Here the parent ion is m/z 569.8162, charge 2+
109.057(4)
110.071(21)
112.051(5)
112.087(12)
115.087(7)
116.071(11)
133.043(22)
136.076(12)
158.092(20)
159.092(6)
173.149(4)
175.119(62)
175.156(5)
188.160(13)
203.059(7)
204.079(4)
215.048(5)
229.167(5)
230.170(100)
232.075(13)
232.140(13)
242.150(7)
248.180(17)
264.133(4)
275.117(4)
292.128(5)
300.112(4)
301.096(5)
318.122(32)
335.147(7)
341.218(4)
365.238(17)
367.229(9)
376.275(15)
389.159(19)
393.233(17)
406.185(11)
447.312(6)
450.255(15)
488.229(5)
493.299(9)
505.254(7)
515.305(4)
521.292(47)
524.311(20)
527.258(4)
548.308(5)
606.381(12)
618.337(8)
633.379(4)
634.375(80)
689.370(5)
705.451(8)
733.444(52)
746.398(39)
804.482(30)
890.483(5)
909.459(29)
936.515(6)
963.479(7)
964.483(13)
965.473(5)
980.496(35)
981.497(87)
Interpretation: [TMT6plex]-YGALVAC[Carbamidomethyl]R, probability 0.99
Molecular formula: C47[13C]4H84N13[15N]O13S; Monoisotopic mass: 1137.6168 Da; Error: +1.0 ppm; Bond coverage: 7 of 7; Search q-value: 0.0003; Species: Gallus gallus; Observed mass: 1137.618 Da
Peak assignments: 112.087 -> immonium R-NH3; 133.043 -> immonium C(cam); 136.076 -> immonium Y; 158.092 -> y1-NH3; 175.119 -> y1; 204.079 -> internal AC[Carbamidomethyl]-CO; 230.170 -> whole tag; 232.075 -> internal AC[Carbamidomethyl]; 242.150 -> internal GAL; 318.122 -> y2-NH3; 335.147 -> y2; 341.218 -> internal GALV; 365.238 -> a1; 389.159 -> y3-NH3; 393.233 -> b1; 406.185 -> y3; 450.255 -> b2; 488.229 -> y4-NH3; 493.299 -> a3; 505.254 -> y4; 521.292 -> b3; 606.381 -> a4; 618.337 -> y5; 634.375 -> b4; 689.370 -> y6; 705.451 -> a5; 733.444 -> b5; 746.398 -> y7; 804.482 -> b6

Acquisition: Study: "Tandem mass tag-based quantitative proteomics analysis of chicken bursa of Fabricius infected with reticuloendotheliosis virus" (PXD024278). The biological material was derived from Gallus gallus. Bursa ground in liquid nitrogen, TCA/acetone precipitation, SDS lysis, trypsin digestion, TMT labelling and pooling, high-pH reversed-phase fractionation into 6 fractions; nanoLC (EASY-nLC 1000) Q Exactive Plus DDA. Sample details: strain: specific-pathogen-free chicken; material: bursa of Fabricius; fraction: 5. Digest: trypsin. Fragmentation: HCD; instrument: Q Exactive Plus.